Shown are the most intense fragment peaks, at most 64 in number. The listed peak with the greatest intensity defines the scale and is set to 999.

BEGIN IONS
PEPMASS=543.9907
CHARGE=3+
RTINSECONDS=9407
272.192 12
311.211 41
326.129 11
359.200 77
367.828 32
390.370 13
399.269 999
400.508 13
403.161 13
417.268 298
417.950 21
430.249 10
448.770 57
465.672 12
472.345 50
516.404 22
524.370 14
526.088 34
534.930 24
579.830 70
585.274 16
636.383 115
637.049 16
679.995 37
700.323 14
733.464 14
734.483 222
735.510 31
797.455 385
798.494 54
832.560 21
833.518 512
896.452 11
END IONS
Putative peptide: [+229.1629]-FFPLVPDLLSPR (good)
Mods: a TMT 6/10/11-plex tag on the N-terminus | Elemental formula: C77[13C]4H125N16[15N]O18 | Monoisotopic mass: 1628.9493 Da | Precursor mass error: +0.6 ppm | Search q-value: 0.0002 | Species: Homo sapiens | Measured neutral mass: 1628.950 Da
Peaks accounted for:
- b5, 833.52
- y7, 797.46
- y3, 359.20
- y8(2+), 448.77

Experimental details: The origin of the sample is Homo sapiens. Experimental condition: fraction: 17. The proteins underwent trypsin digestion. These are CID spectra acquired on Orbitrap Fusion Lumos.